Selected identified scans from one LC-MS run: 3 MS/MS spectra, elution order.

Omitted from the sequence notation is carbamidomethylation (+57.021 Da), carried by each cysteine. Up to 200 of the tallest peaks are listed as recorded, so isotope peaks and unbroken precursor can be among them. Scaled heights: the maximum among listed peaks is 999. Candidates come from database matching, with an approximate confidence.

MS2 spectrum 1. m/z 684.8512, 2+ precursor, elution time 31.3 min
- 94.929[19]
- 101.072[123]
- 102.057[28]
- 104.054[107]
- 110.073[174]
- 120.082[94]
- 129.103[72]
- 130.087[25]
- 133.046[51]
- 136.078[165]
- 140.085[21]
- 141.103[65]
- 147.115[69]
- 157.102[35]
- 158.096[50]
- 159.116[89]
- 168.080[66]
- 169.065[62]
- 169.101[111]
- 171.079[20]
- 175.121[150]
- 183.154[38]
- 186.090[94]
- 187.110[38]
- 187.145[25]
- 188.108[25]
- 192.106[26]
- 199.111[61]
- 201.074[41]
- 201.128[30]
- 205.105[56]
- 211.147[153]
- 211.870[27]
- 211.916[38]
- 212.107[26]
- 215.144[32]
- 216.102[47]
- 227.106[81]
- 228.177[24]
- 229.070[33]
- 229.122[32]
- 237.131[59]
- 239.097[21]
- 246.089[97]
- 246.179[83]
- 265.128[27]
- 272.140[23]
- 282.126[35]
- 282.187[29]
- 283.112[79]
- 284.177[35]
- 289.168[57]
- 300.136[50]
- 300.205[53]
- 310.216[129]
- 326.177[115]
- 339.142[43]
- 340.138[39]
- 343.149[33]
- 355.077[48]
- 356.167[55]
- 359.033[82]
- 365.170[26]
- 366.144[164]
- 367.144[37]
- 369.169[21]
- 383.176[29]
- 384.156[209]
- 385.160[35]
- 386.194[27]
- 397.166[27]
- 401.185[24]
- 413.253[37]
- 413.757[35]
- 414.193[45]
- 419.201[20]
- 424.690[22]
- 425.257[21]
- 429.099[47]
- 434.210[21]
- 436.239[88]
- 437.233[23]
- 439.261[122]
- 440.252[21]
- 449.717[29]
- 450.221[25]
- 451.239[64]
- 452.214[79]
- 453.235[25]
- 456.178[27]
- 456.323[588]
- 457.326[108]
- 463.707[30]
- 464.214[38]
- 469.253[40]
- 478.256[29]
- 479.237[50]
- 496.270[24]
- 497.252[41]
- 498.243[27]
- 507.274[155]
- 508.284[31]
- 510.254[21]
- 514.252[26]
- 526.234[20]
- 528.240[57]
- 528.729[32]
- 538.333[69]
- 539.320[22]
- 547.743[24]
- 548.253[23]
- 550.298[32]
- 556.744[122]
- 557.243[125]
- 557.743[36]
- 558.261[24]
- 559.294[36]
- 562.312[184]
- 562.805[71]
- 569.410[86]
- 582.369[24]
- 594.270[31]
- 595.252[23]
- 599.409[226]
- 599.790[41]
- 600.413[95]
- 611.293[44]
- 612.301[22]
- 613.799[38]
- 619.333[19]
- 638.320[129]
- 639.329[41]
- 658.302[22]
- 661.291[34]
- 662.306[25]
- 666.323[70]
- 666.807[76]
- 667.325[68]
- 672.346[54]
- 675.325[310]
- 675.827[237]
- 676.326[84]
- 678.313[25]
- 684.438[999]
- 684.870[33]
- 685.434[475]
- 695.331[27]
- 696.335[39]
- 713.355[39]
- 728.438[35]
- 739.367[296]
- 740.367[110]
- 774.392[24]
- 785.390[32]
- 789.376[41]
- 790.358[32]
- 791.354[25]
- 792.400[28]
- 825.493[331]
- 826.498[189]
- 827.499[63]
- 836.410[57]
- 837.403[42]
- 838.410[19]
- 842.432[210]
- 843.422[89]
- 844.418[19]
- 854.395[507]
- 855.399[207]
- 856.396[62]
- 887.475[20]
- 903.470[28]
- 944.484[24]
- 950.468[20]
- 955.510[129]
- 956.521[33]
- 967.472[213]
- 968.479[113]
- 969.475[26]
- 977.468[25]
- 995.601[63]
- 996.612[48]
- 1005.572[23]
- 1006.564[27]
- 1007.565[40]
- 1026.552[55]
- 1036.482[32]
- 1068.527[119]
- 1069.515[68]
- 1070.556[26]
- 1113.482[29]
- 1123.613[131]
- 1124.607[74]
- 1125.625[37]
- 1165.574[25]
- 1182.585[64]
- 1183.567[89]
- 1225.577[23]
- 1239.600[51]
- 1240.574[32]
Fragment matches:
104.054: imm M
110.073: imm H
129.103: y1-H2O
130.087: y1-NH3
133.046: imm C(cam)
147.115: y1
229.070: b2-NH3
246.089: b2
284.177: y2
343.149: b3
386.194: a4
397.166: b4-NH3
414.193: b4
469.253: y8-H2O++
478.256: y8++
510.254: b5-NH3
562.312: y10++
619.333: y11++
842.432: y7
955.510: y8
956.521: y8 13C
1026.552: y9
1123.613: y10
1124.607: y10 13C
Sequence: MNPALGIDCLHK
Probability: 85%
Competing matches: something unlisted (15%)

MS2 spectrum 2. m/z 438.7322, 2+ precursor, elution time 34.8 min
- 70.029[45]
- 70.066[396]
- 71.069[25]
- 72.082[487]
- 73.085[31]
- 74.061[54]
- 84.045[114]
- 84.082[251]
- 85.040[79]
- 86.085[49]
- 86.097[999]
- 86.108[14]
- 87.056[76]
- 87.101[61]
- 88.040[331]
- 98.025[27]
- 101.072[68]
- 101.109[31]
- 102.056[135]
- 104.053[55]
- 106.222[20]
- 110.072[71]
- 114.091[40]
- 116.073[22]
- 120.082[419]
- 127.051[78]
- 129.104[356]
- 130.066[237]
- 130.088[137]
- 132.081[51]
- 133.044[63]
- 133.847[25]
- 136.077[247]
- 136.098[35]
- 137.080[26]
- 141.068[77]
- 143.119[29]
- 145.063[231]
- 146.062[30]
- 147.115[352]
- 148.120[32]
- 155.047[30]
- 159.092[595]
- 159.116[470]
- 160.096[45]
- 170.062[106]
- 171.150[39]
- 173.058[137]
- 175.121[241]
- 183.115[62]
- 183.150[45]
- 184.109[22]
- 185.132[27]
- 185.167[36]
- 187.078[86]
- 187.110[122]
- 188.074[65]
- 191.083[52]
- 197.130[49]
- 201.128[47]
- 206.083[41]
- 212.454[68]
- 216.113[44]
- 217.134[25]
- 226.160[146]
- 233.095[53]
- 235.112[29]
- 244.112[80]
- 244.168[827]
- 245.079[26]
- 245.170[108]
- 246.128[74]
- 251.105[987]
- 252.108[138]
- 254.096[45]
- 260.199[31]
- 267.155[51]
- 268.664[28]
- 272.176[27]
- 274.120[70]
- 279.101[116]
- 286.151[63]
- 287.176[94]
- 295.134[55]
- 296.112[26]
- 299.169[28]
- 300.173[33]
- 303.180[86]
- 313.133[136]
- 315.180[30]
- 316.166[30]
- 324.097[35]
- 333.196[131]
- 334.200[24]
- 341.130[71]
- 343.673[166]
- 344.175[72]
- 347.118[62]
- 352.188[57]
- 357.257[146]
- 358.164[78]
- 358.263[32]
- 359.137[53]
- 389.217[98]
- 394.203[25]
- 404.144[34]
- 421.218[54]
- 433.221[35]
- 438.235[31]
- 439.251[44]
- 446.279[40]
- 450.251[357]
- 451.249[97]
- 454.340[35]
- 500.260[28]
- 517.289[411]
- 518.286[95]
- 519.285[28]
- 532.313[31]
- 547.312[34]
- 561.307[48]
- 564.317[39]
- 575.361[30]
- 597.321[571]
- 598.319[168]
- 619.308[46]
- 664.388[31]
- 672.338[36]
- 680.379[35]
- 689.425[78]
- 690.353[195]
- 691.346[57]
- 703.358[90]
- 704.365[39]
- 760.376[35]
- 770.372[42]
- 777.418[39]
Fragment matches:
72.082: imm V
73.085: imm V 13C
84.045: imm E-H2O
84.082: imm K-NH3
86.097: imm L/I
87.101: imm L/I 13C
88.040: imm D
101.109: imm K
102.056: imm E
129.104: y1-H2O
130.088: y1-NH3
147.115: y1
148.120: y1 13C
159.092: imm W
159.116: a2
160.096: imm W 13C
187.110: b2
316.166: y2-NH3
333.196: y2
334.200: y2 13C
358.164: EDL internal
446.279: y3
561.307: y4
672.338: y5-H2O
690.353: y5
Sequence: SVEDLWK
Probability: 85%
Competing matches: something unlisted (15%)

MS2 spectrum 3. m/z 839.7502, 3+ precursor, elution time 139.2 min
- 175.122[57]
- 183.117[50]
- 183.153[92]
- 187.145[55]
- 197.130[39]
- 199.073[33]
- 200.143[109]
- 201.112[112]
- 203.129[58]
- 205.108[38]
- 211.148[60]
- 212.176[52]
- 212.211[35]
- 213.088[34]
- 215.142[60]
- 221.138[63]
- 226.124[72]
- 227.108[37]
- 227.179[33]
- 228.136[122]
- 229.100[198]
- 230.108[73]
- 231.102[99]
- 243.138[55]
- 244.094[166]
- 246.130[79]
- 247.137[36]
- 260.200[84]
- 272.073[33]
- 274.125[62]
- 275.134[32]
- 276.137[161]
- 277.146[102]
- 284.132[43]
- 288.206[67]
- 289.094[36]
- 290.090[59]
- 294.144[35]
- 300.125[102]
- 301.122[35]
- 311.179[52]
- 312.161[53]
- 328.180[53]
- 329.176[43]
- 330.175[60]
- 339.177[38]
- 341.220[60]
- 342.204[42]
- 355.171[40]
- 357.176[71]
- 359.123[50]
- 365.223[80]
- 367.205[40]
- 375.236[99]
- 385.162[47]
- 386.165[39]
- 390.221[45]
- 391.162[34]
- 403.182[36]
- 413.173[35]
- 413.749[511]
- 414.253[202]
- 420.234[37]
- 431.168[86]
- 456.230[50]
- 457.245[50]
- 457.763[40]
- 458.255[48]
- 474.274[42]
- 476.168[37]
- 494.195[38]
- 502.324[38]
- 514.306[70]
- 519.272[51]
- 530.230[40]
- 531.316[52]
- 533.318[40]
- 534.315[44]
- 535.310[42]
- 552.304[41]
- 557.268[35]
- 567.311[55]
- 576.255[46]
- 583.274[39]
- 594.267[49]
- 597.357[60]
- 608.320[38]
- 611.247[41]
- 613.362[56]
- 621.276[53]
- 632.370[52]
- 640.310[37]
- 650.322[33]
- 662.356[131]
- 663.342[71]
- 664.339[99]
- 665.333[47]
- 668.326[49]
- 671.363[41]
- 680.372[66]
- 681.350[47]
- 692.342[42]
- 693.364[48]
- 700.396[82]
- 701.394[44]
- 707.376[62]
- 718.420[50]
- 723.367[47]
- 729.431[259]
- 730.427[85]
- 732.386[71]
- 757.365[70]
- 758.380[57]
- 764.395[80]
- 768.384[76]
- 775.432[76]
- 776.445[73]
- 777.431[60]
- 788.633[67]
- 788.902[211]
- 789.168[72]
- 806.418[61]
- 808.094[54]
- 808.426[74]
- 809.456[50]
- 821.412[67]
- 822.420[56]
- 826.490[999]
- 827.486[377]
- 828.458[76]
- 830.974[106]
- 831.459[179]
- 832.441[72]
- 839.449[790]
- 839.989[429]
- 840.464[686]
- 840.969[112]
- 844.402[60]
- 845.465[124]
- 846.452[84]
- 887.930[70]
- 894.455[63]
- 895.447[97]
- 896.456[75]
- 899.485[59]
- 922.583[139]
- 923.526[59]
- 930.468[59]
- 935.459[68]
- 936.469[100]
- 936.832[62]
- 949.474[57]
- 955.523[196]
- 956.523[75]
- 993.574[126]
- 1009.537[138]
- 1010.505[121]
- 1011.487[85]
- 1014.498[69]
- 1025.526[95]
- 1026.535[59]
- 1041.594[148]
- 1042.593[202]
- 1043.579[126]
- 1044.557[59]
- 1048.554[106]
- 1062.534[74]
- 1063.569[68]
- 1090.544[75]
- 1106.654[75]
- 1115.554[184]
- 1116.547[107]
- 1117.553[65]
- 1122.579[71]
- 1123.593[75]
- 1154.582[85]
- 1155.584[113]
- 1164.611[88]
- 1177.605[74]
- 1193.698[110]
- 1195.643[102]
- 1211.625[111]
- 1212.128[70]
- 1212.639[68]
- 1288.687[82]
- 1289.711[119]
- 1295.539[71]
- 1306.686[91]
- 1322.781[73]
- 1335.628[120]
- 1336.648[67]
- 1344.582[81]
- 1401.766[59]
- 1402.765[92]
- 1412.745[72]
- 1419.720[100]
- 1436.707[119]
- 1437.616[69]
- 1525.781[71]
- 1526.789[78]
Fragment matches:
175.122: y1
244.094: b3
288.206: y2
359.123: b4
365.223: y7++
375.236: y3
413.749: y8++
414.253: y8++ 13C
514.306: y5-NH3
632.370: y6
668.326: y12++
729.431: y7
809.456: y8-NH3
826.490: y8
827.486: y8 13C
955.523: y9
956.523: y9 13C
1115.554: y10
1335.628: y12
1436.707: y13
Sequence: GGEDYVFSLLTGYCEPPTGVSLR
Probability: 90%

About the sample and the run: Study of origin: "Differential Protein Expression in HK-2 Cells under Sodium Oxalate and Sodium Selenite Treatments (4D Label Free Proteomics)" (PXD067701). Sample source (organism): Homo sapiens. Human proximal tubular HK-2 cells were exposed to sodium oxalate (with sodium selenite also studied) to investigate oxalate-induced injury and ferroptosis by label-free proteomics. These runs hold untreated HK-2 cells and sodium oxalate-treated cells, three replicates each. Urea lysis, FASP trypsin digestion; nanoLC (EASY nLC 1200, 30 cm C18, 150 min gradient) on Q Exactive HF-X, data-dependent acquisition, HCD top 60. Recorded for this sample: strain: HK-2; material: cells. The protease here was trypsin. Fragmentation used: HCD.